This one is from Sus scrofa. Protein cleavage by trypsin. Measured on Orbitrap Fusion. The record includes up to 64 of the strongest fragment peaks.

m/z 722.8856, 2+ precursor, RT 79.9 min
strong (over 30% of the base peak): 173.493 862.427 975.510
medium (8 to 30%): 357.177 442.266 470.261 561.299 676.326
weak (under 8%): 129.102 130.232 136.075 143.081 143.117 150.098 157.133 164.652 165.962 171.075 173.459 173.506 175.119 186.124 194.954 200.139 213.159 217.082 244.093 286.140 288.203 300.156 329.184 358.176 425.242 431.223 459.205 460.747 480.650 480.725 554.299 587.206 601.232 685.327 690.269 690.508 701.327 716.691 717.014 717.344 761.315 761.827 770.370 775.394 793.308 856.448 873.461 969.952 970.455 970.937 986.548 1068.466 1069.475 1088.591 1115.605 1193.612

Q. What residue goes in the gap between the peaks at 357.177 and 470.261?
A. Observed 113.084, residue mass 113.084, matched to leucine or isoleucine (L/I).

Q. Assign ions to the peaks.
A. 862.427 y8+, 975.510 y9+, 357.177 b4+, 676.326 y6+, 561.299 y5+, 442.266 a5+, 470.261 b5+, 288.203 y2+, 1088.591 y10+, 775.394 y7+, 175.119 y1+, 286.140 b3+, 329.184 a4+, 300.156 internal DAI, 244.093 internal GDA, 143.117 a2+

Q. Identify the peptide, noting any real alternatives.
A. LGDAILSVN(+0.98)GTDLR - confident